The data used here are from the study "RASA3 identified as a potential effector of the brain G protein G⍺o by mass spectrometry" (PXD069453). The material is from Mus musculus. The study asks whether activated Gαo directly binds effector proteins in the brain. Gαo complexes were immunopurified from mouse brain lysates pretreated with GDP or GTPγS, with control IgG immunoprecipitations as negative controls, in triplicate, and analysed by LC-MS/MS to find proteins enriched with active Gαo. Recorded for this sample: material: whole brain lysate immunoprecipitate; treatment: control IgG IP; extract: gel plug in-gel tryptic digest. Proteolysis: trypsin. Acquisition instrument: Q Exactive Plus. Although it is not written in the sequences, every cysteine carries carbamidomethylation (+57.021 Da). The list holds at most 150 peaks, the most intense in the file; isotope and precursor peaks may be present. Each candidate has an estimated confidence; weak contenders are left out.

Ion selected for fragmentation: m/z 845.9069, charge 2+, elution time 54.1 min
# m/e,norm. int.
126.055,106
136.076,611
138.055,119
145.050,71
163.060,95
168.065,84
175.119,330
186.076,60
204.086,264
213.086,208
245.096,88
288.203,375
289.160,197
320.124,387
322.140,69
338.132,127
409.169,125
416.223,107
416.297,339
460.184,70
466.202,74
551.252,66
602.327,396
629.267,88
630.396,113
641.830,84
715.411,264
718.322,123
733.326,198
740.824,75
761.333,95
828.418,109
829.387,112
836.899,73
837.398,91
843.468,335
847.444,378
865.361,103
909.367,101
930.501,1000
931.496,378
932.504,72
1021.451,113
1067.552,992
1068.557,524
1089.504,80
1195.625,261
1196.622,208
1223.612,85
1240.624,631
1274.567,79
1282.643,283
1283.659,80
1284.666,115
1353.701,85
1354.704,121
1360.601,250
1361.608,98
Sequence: SSYASQHSQLGQELR [0.99]
Modified residues: none; Molecular formula: C70H111N23O26; Mass error: -4.6 ppm; Share of listed intensity explained: 64%; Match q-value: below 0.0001; From protein: Plakophilin-4 (Pkp4, Q68FH0); Residues: 387-401; Species: Mus musculus
Assigned peaks:
- y1, 175.119
- y2, 288.203
- y5, 602.327
- y6, 715.411
- y7, 843.468
- y8, 930.501
- y9, 1067.552
- y10, 1195.625
- y11, 1282.643
- y11²⁺, 641.830
- y12, 1353.701
- b3, 338.132
- b4, 409.169
- b7, 761.333
- b10, 1089.504
- b12, 1274.567
- b3-H2O, 320.124
- b12-NH3²⁺, 629.267
- a7, 733.326
- precursor-H2O²⁺, 836.899
- precursor-NH3²⁺, 837.398
- int. SYA, 322.140
- imm(Y), 136.076
- y8+i, 931.496
- y8+2i, 932.504
- y9+i, 1068.557
- y10+i, 1196.622
- y12+i, 1354.704